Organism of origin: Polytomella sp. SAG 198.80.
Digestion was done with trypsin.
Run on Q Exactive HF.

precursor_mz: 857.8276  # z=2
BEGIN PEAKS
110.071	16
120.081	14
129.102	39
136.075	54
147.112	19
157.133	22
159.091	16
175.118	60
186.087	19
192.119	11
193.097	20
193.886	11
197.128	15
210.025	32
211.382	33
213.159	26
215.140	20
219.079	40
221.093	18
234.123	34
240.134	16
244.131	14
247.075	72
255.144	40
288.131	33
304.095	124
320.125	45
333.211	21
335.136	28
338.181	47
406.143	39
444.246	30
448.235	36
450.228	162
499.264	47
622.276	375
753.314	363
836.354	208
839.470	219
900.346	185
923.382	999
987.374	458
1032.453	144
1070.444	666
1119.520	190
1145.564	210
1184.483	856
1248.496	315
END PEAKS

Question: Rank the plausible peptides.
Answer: DMGYNFSM(+15.99)MGDSTSR
Chance of being right: 98%

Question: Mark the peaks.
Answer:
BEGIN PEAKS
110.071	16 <n/a>
120.081	14 <immonium F>
129.102	39 <n/a>
136.075	54 <immonium Y>
147.112	19 <n/a>
157.133	22 <n/a>
159.091	16 <n/a>
175.118	60 <y1>
186.087	19 <n/a>
192.119	11 <n/a>
193.097	20 <n/a>
193.886	11 <n/a>
197.128	15 <n/a>
210.025	32 <n/a>
211.382	33 <n/a>
213.159	26 <n/a>
215.140	20 <n/a>
219.079	40 <a2>
221.093	18 <n/a>
234.123	34 <n/a>
240.134	16 <n/a>
244.131	14 <n/a>
247.075	72 <b2>
255.144	40 <n/a>
288.131	33 <n/a>
304.095	124 <b3>
320.125	45 <n/a>
333.211	21 <n/a>
335.136	28 <int(GYN)>
338.181	47 <n/a>
406.143	39 <n/a>
444.246	30 <n/a>
448.235	36 <n/a>
450.228	162 <y4>
499.264	47 <n/a>
622.276	375 <y6>
753.314	363 <y7>
836.354	208 <y8-CH4SO>
839.470	219 <n/a>
900.346	185 <y8>
923.382	999 <y9-CH4SO>
987.374	458 <y9>
1032.453	144 <n/a>
1070.444	666 <y10-CH4SO>
1119.520	190 <n/a>
1145.564	210 <n/a>
1184.483	856 <n/a>
1248.496	315 <y11>
END PEAKS

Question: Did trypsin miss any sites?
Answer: The peptide contains none.